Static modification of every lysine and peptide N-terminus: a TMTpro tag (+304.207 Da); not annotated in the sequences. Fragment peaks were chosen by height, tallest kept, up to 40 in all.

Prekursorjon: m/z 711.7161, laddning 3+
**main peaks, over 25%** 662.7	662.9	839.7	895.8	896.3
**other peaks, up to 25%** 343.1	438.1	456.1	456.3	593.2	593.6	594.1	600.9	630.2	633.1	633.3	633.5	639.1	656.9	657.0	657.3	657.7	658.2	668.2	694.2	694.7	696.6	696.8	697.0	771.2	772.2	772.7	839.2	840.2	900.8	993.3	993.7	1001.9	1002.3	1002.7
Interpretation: EQQNAFYEILHLPNL
Conf.: 0.40
Lower-ranked matches: none in contention
Annotated peaks: 343.1 y3, 438.1 y4-H2O or b5++, 456.1 y4, 593.2 y5, 630.2 y10++, 771.2 b10++, 839.7 b11++, 896.3 b12++, 1001.9 b14++

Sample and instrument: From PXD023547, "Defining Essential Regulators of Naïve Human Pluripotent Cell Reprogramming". organism=Homo sapiens. Dual cross-linking (DSG, formaldehyde), feeder depletion, nuclear chromatin sonication, anti-PCGF3+5 immunoprecipitation, on-bead trypsin digestion, TMT 16-plex labelling (qPLEX-RIME), Orbitrap Fusion Lumos LC-MS/MS; processed in Proteome Discoverer. The sample: material: pluripotent stem cell chromatin; extract: anti-PCGF3+5 chromatin immunoprecipitation (RIME). Digested with trypsin. The mass spectrometer used was Orbitrap Fusion Lumos, with CID as the fragmentation method. Expect fragment mass errors of up to 0.5 m/z.